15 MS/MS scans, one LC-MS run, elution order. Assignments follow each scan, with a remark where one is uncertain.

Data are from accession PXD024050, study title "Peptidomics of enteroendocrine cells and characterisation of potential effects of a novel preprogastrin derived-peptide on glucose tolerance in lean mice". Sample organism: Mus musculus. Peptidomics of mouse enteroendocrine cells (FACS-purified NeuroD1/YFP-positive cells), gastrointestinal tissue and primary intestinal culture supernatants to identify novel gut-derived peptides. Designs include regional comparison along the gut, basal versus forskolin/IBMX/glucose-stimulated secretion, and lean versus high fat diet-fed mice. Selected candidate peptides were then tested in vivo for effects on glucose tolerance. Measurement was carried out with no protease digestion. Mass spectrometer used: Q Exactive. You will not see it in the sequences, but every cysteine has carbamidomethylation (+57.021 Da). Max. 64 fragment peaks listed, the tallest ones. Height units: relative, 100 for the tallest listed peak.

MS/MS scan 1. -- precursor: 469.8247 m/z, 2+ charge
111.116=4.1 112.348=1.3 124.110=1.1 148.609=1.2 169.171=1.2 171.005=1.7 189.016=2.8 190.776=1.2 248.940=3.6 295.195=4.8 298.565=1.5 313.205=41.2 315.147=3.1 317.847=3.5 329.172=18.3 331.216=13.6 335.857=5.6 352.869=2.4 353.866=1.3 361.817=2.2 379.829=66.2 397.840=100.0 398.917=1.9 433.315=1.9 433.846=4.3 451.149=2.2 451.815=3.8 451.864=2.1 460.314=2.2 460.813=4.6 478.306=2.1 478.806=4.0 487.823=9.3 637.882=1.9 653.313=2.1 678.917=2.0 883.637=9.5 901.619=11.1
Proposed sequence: not identified

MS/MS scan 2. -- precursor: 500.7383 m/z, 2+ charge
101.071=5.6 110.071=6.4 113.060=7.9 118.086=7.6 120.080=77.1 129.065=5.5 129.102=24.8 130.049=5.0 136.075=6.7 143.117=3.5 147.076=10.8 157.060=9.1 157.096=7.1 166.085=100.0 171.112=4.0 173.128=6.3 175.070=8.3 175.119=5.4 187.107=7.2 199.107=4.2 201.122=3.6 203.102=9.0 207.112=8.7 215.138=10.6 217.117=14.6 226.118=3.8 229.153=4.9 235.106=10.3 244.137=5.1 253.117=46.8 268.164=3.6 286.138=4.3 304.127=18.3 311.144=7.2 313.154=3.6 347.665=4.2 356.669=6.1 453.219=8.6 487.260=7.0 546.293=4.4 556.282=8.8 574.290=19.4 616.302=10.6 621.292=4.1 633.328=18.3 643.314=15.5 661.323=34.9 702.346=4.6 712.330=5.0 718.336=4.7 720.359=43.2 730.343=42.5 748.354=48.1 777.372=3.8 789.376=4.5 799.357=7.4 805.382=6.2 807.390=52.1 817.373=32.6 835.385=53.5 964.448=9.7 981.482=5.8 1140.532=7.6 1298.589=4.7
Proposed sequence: none found

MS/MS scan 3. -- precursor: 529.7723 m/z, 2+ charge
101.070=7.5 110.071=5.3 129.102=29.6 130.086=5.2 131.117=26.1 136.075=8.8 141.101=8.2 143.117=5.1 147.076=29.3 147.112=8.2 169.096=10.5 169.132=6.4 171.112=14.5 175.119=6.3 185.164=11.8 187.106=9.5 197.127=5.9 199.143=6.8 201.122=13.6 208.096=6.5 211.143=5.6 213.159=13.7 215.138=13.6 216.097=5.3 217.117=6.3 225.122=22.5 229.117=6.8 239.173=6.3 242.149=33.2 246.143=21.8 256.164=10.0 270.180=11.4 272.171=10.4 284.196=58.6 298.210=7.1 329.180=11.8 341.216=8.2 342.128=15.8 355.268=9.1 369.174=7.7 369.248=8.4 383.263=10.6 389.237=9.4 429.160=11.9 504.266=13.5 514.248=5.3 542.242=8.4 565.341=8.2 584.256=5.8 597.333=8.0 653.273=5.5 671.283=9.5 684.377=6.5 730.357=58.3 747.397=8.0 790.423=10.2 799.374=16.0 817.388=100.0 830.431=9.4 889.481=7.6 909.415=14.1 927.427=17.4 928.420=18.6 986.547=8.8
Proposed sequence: IQSPEDLEK
Conf.: 0.90
Molecular formula: C45H75N11O18
Calculated mass: 1057.5292 Da
Matched peaks: y7 (817.388) | y6 (730.357) | b2 (242.149) | y1-H2O (129.102) | b2-NH3 (225.122) | y8-NH3 (928.420) | y7-H2O (799.374) | int. PED (342.128) | y4 (504.266) | int. SPED (429.160) | b3 (329.180) | y3 (389.237) | y1 (147.112) | immonium Q (101.070) | int. PEDLE (584.256) | b6-NH3 (653.273) | y1-NH3 (130.086)

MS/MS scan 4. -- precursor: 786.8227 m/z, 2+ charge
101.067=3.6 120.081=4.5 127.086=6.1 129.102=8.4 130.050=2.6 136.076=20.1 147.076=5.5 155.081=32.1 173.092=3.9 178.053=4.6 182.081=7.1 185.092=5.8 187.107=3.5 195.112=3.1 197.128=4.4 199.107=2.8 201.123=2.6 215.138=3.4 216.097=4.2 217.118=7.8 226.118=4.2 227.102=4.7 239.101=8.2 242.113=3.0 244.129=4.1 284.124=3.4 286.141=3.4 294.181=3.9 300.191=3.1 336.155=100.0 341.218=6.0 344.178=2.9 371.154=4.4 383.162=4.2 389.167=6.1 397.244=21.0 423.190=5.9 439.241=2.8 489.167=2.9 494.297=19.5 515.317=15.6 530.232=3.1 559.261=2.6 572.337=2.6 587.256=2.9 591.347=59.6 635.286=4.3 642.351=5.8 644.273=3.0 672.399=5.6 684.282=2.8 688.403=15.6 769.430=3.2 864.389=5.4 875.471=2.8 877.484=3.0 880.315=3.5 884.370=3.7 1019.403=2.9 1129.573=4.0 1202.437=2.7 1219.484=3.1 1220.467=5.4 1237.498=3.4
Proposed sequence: unidentified

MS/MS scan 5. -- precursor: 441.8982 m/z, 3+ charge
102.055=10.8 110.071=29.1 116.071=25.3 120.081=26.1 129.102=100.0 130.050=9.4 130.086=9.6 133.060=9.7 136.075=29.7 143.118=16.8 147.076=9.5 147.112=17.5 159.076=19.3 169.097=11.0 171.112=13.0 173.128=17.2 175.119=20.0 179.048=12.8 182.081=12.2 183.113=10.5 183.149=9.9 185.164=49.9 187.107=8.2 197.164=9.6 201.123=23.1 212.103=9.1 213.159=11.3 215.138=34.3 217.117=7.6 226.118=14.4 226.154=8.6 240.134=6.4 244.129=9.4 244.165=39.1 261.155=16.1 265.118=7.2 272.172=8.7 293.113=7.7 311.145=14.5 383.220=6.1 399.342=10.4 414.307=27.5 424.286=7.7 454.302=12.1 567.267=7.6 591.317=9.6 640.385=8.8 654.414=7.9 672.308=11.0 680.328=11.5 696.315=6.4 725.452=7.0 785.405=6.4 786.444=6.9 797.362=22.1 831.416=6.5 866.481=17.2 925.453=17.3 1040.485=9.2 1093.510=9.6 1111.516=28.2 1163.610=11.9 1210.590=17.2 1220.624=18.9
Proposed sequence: LVADKTEKAGEY
Conf.: 0.99
Molecular formula: C58H94N14O21
Calculated mass: 1322.6718 Da
Matched peaks: a2 (185.164) | immonium Y (136.075) | y10 (1111.516) | y7 (797.362) | y8 (925.453) | y11 (1210.590) | y1 (182.081) | b2 (213.159) | immonium E (102.055) | y10-H2O (1093.510) | y9 (1040.485) | y2-H2O (293.113) | y5 (567.267) | y6 (696.315)

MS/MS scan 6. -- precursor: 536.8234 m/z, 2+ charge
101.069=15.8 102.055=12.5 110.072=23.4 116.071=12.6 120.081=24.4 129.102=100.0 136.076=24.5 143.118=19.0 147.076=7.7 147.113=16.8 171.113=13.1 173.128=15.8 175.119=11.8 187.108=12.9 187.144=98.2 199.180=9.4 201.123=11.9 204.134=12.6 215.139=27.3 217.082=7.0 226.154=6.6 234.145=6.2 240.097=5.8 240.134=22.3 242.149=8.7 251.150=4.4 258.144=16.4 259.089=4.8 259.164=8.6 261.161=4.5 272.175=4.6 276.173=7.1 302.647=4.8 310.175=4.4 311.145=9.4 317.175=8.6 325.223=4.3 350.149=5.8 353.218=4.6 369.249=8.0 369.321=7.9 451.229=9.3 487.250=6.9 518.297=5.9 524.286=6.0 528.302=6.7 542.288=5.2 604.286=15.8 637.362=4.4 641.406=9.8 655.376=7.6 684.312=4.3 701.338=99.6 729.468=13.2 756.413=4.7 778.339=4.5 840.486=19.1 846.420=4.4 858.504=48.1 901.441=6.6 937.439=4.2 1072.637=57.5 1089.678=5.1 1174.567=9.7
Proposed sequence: TIEGNKLIGK
Conf.: 0.99
Molecular formula: C47H85N13O15
Calculated mass: 1071.6288 Da
Matched peaks: y1-H2O (129.102) | a2 (187.144) | parent (1072.637) | y8 (858.504) | b2 (215.139) | y8-H2O (840.486) | y1 (147.113) | y7 (729.468) | y2-NH3 (187.108) | y2 (204.134) | immonium E (102.055)

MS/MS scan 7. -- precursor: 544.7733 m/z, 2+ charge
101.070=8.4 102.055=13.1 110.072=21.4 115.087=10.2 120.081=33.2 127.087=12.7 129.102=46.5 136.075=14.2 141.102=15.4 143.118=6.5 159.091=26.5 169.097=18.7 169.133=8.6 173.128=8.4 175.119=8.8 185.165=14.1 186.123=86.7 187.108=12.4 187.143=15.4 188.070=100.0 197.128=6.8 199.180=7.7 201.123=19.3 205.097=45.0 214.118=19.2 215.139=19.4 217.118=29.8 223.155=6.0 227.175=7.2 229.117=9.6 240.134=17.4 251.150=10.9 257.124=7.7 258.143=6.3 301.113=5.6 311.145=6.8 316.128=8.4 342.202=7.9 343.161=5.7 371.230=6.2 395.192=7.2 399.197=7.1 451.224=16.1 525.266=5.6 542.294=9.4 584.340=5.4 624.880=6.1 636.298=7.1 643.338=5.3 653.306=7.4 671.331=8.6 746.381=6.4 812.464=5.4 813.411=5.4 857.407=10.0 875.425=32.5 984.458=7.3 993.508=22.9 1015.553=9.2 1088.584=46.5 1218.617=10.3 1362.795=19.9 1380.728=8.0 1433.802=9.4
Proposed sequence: NVEKINGEW
Conf.: 0.85
Competing matches: anything else - 0.15
Molecular formula: C48H73N13O16
Calculated mass: 1087.5298 Da
Matched peaks: a2 (186.123) | y1 (205.097) | y7 (875.425) | immonium W (159.091) | b2 (214.118) | immonium E (102.055) | y7-H2O (857.407) | y2-H2O (316.128) | y6 (746.381) | int. EKI (371.230) | b3 (343.161) | int. NGE (301.113) | b5 (584.340)

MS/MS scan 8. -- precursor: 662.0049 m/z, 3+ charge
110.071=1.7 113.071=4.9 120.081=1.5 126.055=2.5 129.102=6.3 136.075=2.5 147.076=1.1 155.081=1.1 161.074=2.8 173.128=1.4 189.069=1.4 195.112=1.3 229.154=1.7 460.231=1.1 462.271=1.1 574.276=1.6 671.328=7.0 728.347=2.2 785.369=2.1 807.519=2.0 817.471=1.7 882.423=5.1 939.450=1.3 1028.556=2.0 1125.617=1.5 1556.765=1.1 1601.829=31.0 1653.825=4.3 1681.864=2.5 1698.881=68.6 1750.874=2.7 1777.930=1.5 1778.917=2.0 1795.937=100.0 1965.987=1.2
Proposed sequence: MGPPVASQGGSLPASMQLQK
Conf.: 0.60
Competing matches: anything else - 0.40
Matched peaks: y18 (1795.937) | y17 (1698.881) | y16 (1601.829) | y1-H2O (129.102) | a2 (161.074) | y17-NH3 (1681.864) | y18-NH3 (1778.917) | y18-H2O (1777.930) | b2 (189.069) | int. PP (195.112) | int. GP (155.081)

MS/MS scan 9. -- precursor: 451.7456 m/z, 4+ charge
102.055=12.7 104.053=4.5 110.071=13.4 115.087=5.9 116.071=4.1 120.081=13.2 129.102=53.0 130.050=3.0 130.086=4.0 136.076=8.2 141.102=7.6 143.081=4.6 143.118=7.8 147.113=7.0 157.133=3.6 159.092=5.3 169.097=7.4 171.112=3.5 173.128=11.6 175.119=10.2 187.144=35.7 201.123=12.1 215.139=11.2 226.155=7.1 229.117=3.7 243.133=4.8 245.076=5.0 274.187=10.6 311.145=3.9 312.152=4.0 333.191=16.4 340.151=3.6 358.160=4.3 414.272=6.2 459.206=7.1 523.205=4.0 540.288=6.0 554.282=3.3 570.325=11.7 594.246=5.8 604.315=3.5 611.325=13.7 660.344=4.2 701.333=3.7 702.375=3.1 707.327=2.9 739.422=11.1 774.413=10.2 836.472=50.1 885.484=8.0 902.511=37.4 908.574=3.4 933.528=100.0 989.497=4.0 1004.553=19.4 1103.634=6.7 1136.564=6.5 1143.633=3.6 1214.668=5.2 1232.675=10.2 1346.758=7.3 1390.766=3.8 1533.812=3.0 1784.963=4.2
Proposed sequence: TIEDIEVAPPKAHEVR
Conf.: 0.98
Molecular formula: C79H130N22O26
Calculated mass: 1802.9527 Da
Matched peaks: y8 (933.528) | y7 (836.472) | a2 (187.144) | y9 (1004.553) | y5 (611.325) | immonium H (110.071) | immonium E (102.055) | int. DI-CO (201.123) | b2 (215.139) | y6 (739.422) | y2 (274.187) | y11 (1232.675) | y1 (175.119) | int. VA-CO (143.118) | int. AP-CO (141.102) | int. AP (169.097) | b4 (459.206) | int. PK (226.155) | y10 (1103.634) | y4 (540.288) | y11-H2O (1214.668) | int. ED (245.076) | int. IE (243.133) | int. IED (358.160) | int. PPKAHE (660.344) | b6 (701.333) | int. DI (229.117) | int. IED-H2O (340.151) | int. VA (171.112) | b5-H2O (554.282)

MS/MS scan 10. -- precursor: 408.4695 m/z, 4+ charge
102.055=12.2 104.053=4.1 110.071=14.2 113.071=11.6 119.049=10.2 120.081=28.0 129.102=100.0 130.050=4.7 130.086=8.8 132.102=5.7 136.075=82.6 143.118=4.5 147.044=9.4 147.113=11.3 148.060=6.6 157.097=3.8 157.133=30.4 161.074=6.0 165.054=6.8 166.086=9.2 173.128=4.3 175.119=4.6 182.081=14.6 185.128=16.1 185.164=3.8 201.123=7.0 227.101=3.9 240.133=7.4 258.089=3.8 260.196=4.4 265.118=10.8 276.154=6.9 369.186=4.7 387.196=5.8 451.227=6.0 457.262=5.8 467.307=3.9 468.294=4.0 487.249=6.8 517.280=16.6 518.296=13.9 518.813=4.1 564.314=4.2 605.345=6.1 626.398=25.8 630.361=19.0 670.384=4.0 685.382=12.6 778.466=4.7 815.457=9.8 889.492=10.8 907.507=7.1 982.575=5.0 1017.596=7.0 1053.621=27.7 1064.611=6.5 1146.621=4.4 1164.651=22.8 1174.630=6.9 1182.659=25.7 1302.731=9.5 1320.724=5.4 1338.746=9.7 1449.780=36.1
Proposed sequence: YEGVEAKRFFKKE
Conf.: 0.95
Molecular formula: C76H115N19O21
Calculated mass: 1629.8515 Da
Matched peaks: immonium Y (136.075) | y12-H2O (1449.780) | immonium F (120.081) | y8 (1053.621) | y9 (1182.659) | y9-H2O (1164.651) | immonium E (102.055) | a2 (265.118) | y11 (1338.746) | y2 (276.154) | y1 (148.060) | y11-H2O (1320.724) | y7 (982.575) | y1-H2O (130.050)

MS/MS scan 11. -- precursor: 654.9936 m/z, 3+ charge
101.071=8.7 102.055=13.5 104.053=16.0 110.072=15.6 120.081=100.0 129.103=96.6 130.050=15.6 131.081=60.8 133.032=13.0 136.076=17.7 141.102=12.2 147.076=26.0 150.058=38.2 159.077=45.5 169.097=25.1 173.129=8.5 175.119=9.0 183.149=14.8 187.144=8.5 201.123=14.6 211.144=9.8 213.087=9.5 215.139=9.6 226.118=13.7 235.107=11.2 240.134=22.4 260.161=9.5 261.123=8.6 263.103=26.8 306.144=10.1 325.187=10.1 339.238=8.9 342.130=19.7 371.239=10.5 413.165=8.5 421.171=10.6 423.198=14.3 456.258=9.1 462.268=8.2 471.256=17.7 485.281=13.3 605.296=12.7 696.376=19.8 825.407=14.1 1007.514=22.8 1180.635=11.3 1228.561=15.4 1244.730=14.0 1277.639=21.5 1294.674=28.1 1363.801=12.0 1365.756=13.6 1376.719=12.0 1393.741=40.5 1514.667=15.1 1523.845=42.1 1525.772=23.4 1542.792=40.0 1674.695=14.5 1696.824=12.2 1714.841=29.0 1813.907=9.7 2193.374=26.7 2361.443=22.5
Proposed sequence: SAFDPLKNQDEINKNVM
Conf.: 0.90
Molecular formula: C84H135N23O29S
Calculated mass: 1961.9517 Da
Matched peaks: immonium F (120.081) | a2 (131.081) | b2 (159.077) | y13 (1542.792) | y1 (150.058) | b15 (1714.841) | y13-NH3 (1525.772) | immonium M (104.053) | immonium E (102.055) | b15-H2O (1696.824) | b4 (421.171) | b3 (306.144) | b16 (1813.907) | int. NKNV (456.258) | int. PLK (339.238) | immonium Q (101.071)

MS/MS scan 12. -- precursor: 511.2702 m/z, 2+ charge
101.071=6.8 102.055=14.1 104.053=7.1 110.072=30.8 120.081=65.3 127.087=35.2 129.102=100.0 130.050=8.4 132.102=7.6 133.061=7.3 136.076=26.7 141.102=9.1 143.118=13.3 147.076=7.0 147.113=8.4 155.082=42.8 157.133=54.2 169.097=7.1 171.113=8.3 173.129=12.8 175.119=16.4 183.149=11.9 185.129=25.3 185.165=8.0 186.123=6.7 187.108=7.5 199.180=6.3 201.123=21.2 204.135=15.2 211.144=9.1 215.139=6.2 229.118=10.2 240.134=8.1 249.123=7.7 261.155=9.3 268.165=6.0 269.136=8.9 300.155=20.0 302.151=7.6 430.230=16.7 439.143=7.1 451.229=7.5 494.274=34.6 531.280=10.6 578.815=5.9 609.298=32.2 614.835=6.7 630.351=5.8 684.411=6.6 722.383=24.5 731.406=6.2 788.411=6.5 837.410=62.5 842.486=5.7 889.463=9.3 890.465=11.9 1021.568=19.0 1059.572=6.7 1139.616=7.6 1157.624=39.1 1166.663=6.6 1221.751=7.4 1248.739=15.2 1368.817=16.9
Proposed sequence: ALDIDFATR
Conf.: 0.95
Molecular formula: C45H72N12O15
Calculated mass: 1020.5240 Da
Matched peaks: immonium F (120.081) | y7 (837.410) | a2 (157.133) | y4 (494.274) | y5 (609.298) | b2 (185.129) | y6 (722.383) | b3 (300.155) | y1 (175.119)

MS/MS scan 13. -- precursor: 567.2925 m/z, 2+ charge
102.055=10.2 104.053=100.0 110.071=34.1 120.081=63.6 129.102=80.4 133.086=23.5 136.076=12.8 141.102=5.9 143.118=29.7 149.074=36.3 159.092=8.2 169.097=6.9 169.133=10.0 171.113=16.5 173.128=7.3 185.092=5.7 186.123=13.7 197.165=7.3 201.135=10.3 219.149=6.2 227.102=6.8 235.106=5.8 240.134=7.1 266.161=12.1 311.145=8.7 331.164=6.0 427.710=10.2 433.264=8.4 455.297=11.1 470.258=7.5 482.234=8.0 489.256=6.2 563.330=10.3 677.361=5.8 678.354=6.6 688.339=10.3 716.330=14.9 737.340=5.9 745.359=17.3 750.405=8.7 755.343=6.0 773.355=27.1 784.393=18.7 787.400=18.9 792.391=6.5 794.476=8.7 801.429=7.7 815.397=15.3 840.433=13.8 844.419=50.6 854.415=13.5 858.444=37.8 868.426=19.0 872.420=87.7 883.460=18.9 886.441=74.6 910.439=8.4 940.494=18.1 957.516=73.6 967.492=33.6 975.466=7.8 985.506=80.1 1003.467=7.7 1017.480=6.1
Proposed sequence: HKTDSFVGLM-(-0.98)
Conf.: 0.90
Molecular formula: C50H80N14O14S
Calculated mass: 1132.5699 Da
Matched peaks: immonium M (104.053) | b8 (872.420) | b9 (985.506) | a9 (957.516) | immonium F (120.081) | y1 (149.074) | immonium H (110.071) | b9-H2O (967.492) | y8 (868.426) | b7 (815.397) | b6 (716.330) | b8-H2O (854.415) | b2 (266.161) | a6 (688.339) | b8-H2O++ (427.710) | b4 (482.234)

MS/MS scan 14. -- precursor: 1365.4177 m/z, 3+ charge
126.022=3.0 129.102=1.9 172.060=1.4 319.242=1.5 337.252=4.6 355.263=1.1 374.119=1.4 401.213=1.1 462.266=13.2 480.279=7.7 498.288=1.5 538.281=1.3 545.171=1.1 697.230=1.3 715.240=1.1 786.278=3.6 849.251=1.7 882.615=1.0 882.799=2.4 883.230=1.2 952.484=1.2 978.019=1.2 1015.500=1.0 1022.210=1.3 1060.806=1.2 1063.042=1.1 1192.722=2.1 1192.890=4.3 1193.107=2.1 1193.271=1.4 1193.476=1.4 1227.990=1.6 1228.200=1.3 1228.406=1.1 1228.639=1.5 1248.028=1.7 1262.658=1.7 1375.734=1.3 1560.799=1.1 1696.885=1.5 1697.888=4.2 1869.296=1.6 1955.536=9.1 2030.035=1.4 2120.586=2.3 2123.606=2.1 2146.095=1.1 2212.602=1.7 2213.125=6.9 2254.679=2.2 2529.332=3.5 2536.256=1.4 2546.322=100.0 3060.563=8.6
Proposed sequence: not identified

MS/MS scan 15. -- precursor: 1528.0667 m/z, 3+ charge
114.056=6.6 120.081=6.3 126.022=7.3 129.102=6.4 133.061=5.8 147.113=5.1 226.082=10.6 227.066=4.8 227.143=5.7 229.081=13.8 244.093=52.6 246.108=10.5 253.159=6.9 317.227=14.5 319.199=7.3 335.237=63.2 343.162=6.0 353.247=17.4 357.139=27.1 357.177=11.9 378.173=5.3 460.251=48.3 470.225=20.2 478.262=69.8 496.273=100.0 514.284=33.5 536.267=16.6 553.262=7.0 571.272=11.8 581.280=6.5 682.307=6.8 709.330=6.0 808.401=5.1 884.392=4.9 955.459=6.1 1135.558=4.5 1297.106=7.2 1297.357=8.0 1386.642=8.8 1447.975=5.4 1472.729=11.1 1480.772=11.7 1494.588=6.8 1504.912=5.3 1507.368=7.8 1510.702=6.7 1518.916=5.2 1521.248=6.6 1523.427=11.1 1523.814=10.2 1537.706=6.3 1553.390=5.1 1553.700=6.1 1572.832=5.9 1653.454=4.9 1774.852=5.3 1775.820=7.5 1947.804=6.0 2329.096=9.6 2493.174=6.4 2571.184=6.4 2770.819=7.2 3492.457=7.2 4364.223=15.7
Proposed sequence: none found